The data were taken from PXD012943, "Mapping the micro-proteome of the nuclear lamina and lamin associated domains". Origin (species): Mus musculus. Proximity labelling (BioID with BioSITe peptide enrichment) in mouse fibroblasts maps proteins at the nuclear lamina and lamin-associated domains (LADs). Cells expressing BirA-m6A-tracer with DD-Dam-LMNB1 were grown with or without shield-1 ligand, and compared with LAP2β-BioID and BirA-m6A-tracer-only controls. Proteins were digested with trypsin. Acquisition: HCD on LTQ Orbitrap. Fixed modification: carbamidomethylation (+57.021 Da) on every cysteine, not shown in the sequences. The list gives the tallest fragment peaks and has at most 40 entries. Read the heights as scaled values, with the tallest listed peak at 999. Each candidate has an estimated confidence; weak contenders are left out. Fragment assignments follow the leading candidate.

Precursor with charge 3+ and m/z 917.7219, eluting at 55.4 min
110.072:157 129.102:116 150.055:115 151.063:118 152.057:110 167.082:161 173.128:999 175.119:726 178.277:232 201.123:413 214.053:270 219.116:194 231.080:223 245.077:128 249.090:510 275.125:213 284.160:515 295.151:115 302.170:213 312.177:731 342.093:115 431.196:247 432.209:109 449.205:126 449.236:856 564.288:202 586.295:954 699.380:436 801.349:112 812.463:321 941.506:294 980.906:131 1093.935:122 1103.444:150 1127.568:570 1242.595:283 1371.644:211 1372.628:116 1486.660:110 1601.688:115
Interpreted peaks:
175.119	y1
312.177	y2
449.236	y3
586.295	y4
699.380	y5
812.463	y6
941.506	y7
1127.568	y9
564.288	y9++
1242.595	y10
1371.644	y11
1486.660	y12
1601.688	y13
801.349	y13++
201.123	b2
302.170	b3
449.205	b4
295.151	y2-NH3
432.209	y3-NH3
1093.935	y18-NH3++
284.160	b3-H2O
431.196	b4-H2O
173.128	a2
231.080	int TM[+15.9949]-H2O
245.077	int ED
249.090	int TM[+15.9949]
275.125	int HH
110.072	immonium H
Assignment: SLTM[+15.9949]VEDNEDDDEDGEELLHHHR
Confidence: 0.99
Calculated monoisotopic mass: 2750.1362 Da
Precursor mass error: +2.8 ppm
Explained intensity: 85%
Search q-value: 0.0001
Observed mass: 2750.144 Da